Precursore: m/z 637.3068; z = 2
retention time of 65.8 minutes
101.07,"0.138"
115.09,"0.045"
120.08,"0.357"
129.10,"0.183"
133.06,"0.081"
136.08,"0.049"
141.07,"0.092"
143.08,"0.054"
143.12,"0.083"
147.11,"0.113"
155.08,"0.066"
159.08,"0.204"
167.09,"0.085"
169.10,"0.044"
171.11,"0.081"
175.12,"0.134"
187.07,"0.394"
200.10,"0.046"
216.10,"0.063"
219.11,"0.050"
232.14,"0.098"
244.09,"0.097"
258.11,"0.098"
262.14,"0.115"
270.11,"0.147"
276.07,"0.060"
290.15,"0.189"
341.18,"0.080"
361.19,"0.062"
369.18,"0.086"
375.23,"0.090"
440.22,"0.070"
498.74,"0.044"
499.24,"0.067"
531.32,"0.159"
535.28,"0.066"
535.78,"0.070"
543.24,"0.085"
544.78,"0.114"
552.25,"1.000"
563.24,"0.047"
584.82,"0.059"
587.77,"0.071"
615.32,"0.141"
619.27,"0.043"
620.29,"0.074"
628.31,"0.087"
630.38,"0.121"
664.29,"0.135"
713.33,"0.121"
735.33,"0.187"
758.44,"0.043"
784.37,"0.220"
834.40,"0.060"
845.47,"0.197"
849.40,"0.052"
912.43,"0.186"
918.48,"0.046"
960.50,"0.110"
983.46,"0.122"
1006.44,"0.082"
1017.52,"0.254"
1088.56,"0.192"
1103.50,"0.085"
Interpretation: VAPGDVATESDGR
Probability: 99%
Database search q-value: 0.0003
Identified fragments:
101.07,"0.138" [?]
115.09,"0.045" [?]
120.08,"0.357" [?]
129.10,"0.183" [?]
133.06,"0.081" [?]
136.08,"0.049" [?]
141.07,"0.092" [?]
143.08,"0.054" [?]
143.12,"0.083" [a2]
147.11,"0.113" [?]
155.08,"0.066" [?]
159.08,"0.204" [?]
167.09,"0.085" [?]
169.10,"0.044" [?]
171.11,"0.081" [b2]
175.12,"0.134" [y1]
187.07,"0.394" [?]
200.10,"0.046" [?]
216.10,"0.063" [?]
219.11,"0.050" [?]
232.14,"0.098" [y2]
244.09,"0.097" [?]
258.11,"0.098" [?]
262.14,"0.115" [?]
270.11,"0.147" [int(PGD)]
276.07,"0.060" [?]
290.15,"0.189" [?]
341.18,"0.080" [?]
361.19,"0.062" [?]
369.18,"0.086" [int(PGDV)]
375.23,"0.090" [?]
440.22,"0.070" [b5]
498.74,"0.044" [?]
499.24,"0.067" [?]
531.32,"0.159" [?]
535.28,"0.066" [?]
535.78,"0.070" [?]
543.24,"0.085" [y11-18^2]
544.78,"0.114" [?]
552.25,"1.000" [y11^2]
563.24,"0.047" [y5]
584.82,"0.059" [?]
587.77,"0.071" [y12^2]
615.32,"0.141" [?]
619.27,"0.043" [?]
620.29,"0.074" [?]
628.31,"0.087" [?]
630.38,"0.121" [?]
664.29,"0.135" [y6]
713.33,"0.121" [?]
735.33,"0.187" [y7]
758.44,"0.043" [?]
784.37,"0.220" [?]
834.40,"0.060" [y8]
845.47,"0.197" [?]
849.40,"0.052" [?]
912.43,"0.186" [?]
918.48,"0.046" [?]
960.50,"0.110" [?]
983.46,"0.122" [?]
1006.44,"0.082" [y10]
1017.52,"0.254" [?]
1088.56,"0.192" [?]
1103.50,"0.085" [y11]

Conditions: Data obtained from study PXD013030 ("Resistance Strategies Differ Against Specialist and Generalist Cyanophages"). Enzyme: trypsin. Instrument and fragmentation method: Q Exactive, HCD.